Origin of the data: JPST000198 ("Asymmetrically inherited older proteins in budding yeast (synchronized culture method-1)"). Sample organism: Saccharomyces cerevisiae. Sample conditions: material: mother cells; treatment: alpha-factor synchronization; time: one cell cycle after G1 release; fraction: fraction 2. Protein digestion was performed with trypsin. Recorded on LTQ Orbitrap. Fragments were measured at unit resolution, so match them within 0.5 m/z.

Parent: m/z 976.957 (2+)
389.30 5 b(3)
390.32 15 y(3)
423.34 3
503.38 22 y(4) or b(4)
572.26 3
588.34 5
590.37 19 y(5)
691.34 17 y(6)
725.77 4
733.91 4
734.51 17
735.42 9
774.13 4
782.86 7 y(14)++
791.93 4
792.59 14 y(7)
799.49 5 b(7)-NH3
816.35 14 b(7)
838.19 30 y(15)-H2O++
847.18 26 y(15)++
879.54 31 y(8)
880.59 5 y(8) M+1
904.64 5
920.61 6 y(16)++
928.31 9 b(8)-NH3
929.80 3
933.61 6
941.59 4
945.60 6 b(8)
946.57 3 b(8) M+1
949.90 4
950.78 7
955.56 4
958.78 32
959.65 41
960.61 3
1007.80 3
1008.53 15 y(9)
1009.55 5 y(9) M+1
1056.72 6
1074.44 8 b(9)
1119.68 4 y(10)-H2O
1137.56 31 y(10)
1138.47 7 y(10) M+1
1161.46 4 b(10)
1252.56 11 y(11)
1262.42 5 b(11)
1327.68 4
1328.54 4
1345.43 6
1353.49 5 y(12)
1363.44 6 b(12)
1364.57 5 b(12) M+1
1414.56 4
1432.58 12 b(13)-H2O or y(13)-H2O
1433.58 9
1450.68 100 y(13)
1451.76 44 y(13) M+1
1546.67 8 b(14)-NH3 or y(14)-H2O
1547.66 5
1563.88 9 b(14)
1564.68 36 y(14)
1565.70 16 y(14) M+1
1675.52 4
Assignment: IFQNPTDEESTTSLNEK (99%)
Modifications: none | Chemical formula: C82H129N21O34 | Monoisotopic mass: 1951.9011 Da | Matched intensity: 73% | Protein's organism: Saccharomyces cerevisiae | Measured neutral mass: 1951.899 Da | Stretches of unproven order: S13-L14, N15-K17